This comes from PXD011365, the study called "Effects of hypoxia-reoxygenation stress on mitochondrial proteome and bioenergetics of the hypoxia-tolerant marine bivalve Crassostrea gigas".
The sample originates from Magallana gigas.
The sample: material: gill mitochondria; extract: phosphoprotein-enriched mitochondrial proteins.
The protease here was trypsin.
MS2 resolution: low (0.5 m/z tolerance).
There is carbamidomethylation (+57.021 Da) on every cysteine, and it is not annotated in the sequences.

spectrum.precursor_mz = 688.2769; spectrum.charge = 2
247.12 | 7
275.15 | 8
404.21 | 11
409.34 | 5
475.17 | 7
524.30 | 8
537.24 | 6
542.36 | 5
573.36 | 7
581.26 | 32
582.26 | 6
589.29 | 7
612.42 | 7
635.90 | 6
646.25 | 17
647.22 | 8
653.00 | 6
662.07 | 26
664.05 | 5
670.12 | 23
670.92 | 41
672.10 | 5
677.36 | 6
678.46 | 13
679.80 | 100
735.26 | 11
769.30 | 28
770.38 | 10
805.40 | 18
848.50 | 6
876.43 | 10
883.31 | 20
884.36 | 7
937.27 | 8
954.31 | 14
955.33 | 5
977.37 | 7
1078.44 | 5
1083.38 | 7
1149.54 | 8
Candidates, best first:
* EYEANGMGDFDK, confident
PTMs: none; Monoisotopic mass: 1374.5398 Da; Intensity explained: 38%; Backbone bonds with an ion: 7 of 11; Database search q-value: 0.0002; Residues whose order the peaks leave open: E1-Y2, G6-M7, F10-K12
Assigned peaks:
409.34 → y3
524.30 → y4
581.26 → y5
769.30 → y7
883.31 → y8
954.31 → y9
1083.38 → y10
542.36 → y10(2+)
937.27 → y9-NH3
275.15 → b2-H2O
404.21 → b3-H2O
475.17 → b4-H2O
589.29 → b5-H2O
646.25 → b6-H2O
582.26 → y5 13C
770.38 → y7 13C
884.36 → y8 13C
955.33 → y9 13C